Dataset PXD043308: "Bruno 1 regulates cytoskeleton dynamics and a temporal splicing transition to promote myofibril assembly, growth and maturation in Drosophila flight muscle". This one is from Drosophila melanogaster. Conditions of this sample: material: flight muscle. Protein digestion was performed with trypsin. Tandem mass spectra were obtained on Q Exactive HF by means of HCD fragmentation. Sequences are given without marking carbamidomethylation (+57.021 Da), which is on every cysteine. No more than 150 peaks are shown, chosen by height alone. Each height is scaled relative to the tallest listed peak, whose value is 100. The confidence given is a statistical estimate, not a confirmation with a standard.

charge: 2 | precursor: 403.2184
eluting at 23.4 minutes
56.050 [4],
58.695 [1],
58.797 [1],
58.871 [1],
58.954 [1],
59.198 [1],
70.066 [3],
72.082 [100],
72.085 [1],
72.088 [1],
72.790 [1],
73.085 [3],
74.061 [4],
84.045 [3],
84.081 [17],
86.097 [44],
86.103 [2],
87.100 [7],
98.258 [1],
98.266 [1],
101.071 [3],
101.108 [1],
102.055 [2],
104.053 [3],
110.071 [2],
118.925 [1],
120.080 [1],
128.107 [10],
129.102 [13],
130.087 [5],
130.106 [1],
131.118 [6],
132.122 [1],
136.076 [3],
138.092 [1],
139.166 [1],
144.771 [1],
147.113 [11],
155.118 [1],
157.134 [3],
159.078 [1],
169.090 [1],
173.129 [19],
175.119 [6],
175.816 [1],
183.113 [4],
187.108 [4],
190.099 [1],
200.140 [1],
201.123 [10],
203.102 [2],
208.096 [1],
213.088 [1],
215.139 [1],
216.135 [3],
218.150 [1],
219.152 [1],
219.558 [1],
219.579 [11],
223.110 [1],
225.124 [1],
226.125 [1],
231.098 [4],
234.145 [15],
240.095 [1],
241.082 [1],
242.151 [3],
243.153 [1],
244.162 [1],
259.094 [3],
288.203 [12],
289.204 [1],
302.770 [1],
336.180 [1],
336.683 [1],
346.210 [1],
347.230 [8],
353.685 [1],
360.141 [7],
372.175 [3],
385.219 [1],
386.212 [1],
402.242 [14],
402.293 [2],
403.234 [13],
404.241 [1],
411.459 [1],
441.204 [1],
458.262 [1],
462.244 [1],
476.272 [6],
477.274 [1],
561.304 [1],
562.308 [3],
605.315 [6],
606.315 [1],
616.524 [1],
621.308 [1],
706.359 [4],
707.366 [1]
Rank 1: VTEELSK
Match probability: 0.99
Next best: none
Mods: none
Molecular formula: C34H60N8O14
Theoretical neutral mass: 804.4229 Da
Precursor mass error: -0.8 ppm
Matched intensity: 67%
Cleavages seen: 6 of 6
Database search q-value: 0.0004
Precursor neutral mass: 804.422 Da
Order not shown by the fragments: none
Marked peaks: 72.082 -> imm. V | 86.097 -> imm. L/I | 173.129 -> a2 | 84.081 -> imm. K-17 | 234.145 -> y2 | 129.102 -> y1-18 | 147.113 -> y1 | 201.123 -> b2 | 347.230 -> y3 | 360.141 -> int(TEE) | 87.100 -> imm. L/I iso1 | 605.315 -> y5 | 476.272 -> y4 | 130.087 -> y1-17 | 706.359 -> y6 | 231.098 -> int(TE) | 74.061 -> imm. T | 183.113 -> b2-18 | 84.045 -> imm. E-18 | 216.135 -> y2-18 | 372.175 -> int(EEL) | 259.094 -> int(EE) | 203.102 -> int(TE-28) | 102.055 -> imm. E | 241.082 -> int(EE-18) | 213.088 -> int(TE-18) | 606.315 -> y5 iso1 | 458.262 -> y4-18 | 130.106 -> y1-18 iso1 | 477.274 -> y4 iso1 | 707.366 -> y6 iso1 | 353.685 -> y6^2 | 101.108 -> imm. K